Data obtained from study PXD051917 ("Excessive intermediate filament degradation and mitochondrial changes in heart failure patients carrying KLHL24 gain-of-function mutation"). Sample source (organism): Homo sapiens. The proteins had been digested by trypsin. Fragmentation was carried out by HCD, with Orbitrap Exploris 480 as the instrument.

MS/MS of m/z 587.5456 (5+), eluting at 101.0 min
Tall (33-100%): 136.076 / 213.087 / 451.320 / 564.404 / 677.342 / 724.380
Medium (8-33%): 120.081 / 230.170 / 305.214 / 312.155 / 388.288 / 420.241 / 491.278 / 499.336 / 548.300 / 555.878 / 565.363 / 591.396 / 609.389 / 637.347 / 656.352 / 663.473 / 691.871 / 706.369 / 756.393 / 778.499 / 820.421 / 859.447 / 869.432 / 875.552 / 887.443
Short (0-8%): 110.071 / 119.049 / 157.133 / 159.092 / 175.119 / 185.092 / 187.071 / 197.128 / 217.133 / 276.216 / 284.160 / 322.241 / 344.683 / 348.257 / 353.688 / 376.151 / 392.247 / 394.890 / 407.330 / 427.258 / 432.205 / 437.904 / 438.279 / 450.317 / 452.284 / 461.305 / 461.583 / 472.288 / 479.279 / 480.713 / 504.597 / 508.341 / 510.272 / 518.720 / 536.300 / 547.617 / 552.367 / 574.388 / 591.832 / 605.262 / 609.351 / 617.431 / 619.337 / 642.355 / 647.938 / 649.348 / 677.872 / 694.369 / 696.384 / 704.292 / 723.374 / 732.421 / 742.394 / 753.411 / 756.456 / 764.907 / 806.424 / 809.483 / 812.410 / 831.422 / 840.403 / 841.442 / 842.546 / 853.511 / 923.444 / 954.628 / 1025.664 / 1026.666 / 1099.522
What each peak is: y1 +K[+304.2071] at 451.320, y2 +G at 508.341, y3 +G at 565.363, y4++ +K[+304.2071] at 499.336, y5++ +L at 555.878, y6++ +A at 591.396, y7++ +L at 647.938, b1 +[+304.2071]-D at 420.241, b7++ at 591.832, b7+++ at 394.890, b8++ +E at 656.352, b8+++ at 437.904, b9++ +A at 691.871, b9+++ at 461.583, b10++ +E at 756.393, b10+++ at 504.597, b11++ +Q at 820.421, a1 at 392.247, int(ALK[+304.2071]) at 617.431, immonium H at 110.071, intact tag at 305.214
Leading candidate: [+304.2071]-DLQHRLDEAEQLALK[+304.2071]GGK[+304.2071] (50%); alternatively [+304.2071]-DLQHRLDEAEQIALK[+304.2071]GGK[+304.2071] (50%)
Mass alone cannot separate the I and L versions.
Probable second peptide in the scan: [+304.2071]-SSGTSYPDVLK[+304.2071] [z=3] - b2 at 479.279, b3 at 536.300, y2 at 564.404, b4 at 637.347, y3 at 663.473, b5 at 724.380, y4 at 778.499, y5 at 875.552, b6 at 887.443, b8 at 1099.522